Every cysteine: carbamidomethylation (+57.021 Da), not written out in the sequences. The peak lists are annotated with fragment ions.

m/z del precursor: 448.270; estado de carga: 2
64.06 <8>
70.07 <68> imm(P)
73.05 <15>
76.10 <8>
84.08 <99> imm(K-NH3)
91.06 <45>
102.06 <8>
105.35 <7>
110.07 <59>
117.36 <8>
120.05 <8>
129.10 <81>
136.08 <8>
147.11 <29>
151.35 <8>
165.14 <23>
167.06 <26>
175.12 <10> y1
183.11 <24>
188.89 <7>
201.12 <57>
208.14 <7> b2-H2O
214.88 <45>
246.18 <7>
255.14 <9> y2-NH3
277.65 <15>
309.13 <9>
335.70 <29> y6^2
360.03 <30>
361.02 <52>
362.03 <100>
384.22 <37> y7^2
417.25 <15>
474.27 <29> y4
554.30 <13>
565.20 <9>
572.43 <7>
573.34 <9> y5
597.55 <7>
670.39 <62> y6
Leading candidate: KPPVTTPR 0.99
Modifications: none | Chemical formula: C40H70N12O11 | Calculated monoisotopic mass: 894.5287 Da | Intensity explained: 33% | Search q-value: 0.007 | Protein: Nucleolar protein NET1 (NET1, P47035) | Position in protein: 352-359 | Species: Saccharomyces cerevisiae | Precursor neutral mass: 894.525 Da | Order not fixed by the main ion series: T5-P7

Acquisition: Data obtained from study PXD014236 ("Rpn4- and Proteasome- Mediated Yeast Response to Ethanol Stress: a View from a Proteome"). The sample was prepared from Saccharomyces cerevisiae. Experimental condition: medium: YPD. Proteolysis: trypsin. Data were collected on Q Exactive HF.